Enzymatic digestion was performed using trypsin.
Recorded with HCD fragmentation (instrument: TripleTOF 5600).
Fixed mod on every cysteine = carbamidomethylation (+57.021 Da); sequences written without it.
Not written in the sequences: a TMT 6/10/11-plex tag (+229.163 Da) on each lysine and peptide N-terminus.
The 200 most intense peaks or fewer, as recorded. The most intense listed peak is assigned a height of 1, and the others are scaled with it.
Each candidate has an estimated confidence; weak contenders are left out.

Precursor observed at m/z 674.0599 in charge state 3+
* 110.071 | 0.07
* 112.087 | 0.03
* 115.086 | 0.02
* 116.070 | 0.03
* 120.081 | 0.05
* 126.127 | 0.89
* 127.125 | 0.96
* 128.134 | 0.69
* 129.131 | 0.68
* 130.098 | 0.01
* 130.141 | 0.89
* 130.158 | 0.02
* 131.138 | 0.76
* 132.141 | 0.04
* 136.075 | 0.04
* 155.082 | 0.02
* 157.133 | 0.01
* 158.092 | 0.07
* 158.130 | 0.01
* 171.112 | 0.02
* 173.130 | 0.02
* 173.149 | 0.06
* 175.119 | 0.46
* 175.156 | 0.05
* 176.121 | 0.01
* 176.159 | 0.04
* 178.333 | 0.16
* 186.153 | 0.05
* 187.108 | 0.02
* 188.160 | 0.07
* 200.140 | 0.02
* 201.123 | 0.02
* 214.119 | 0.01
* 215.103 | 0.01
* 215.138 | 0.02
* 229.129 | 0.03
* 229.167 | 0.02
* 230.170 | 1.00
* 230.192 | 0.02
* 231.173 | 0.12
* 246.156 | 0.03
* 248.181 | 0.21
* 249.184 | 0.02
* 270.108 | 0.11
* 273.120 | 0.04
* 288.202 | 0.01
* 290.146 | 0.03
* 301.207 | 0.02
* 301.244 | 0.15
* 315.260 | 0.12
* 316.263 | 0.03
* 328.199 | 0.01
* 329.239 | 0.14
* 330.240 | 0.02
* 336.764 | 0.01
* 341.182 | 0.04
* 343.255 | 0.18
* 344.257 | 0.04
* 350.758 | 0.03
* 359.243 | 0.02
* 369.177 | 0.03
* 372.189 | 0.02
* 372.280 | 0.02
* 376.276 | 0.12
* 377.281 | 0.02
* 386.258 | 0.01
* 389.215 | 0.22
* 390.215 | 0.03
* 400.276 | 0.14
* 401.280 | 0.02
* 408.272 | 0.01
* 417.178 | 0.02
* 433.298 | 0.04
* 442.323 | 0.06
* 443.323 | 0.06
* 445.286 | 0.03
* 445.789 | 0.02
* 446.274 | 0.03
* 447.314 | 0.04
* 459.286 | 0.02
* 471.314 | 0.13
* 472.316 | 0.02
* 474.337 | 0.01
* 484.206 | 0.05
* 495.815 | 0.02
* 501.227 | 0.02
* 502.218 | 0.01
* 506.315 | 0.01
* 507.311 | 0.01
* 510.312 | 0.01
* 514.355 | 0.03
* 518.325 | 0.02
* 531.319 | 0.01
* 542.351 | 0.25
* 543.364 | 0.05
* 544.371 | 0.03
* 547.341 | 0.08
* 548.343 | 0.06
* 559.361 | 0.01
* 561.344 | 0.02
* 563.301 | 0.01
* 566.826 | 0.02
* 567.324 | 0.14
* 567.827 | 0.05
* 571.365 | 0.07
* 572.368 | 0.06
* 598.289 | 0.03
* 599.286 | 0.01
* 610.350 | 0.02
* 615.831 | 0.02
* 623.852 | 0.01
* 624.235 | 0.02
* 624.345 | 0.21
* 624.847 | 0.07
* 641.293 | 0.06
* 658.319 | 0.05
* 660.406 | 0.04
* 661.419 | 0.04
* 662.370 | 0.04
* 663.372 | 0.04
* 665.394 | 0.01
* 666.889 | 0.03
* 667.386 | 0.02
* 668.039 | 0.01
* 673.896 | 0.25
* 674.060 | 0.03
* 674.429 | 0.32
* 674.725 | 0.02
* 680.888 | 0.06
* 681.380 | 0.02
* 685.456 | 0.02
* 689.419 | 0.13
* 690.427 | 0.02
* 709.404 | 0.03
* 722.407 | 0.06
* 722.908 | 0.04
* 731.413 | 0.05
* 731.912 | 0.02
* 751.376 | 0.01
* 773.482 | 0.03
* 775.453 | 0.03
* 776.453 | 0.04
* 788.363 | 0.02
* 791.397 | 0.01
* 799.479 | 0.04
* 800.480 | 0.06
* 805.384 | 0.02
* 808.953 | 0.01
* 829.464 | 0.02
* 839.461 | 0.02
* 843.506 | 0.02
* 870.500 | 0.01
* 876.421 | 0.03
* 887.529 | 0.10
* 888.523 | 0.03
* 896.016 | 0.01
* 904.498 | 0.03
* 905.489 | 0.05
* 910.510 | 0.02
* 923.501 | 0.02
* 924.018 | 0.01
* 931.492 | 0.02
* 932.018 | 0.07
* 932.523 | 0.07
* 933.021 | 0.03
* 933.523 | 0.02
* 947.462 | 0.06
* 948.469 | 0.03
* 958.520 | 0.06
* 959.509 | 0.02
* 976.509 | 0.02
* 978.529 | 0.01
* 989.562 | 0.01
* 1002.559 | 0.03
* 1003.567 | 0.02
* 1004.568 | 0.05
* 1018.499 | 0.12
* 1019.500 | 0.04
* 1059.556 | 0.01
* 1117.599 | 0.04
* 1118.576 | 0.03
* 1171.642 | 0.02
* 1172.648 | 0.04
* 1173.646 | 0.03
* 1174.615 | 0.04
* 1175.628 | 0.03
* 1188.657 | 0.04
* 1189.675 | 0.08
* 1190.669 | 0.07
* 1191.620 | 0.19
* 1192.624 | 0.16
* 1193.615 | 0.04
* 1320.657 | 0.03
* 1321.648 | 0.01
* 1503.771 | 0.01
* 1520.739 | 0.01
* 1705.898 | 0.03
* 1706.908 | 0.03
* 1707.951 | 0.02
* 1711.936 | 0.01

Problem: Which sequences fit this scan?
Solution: IKGCTDNLTLTVAR (firm)

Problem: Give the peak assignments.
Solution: 175.119 [y1]; 246.156 [y2]; 446.274 [y4]; 559.361 [y5]; 660.406 [y6]; 773.482 [y7]; 887.529 [y8]; 1002.559 [y9]; 1320.657 [y12]; 839.461 [y13++]; 343.255 [b1]; 350.758 [b2++]; 459.286 [b4++]; 567.324 [b6++]; 624.345 [b7++]; 680.888 [b8++]; 731.413 [b9++]; 158.092 [y1-NH3]; 229.129 [y2-NH3]; 328.199 [y3-NH3]; 870.500 [y8-NH3]; 615.831 [b7-NH3++]; 722.407 [b9-H2O++]; 829.464 [b11-H2O++]; 315.260 [a1]; 674.060 [parent+++]; 112.087 [Imm-R-NH3]; 230.170 [cleaved tag]; 126.127 [tag reporter]; 127.125 [tag reporter]; 128.134 [tag reporter]; 129.131 [tag reporter]; 130.141 [tag reporter]; 131.138 [tag reporter]; 132.141 [tag reporter 13C]; 176.121 [y1 13C]; 231.173 [cleaved tag 13C]; 316.263 [a1 13C]; 344.257 [b1 13C]; 567.827 [b6++ 13C]; 624.847 [b7++ 13C]; 722.908 [b9-H2O++ 13C]; 731.912 [b9++ 13C]; 1003.567 [y9 13C]
Probable co-eluting peptide: VAAAFPGDVDR [z=2] - 290.146 [y2]; 389.215 [y3]; 400.276 [b2]; 471.314 [b3]; 542.351 [b4]; 658.319 [y6]; 689.419 [b5]; 805.384 [y7]; 876.421 [y8]; 947.462 [y9]; 958.520 [b8]; 1018.499 [y10]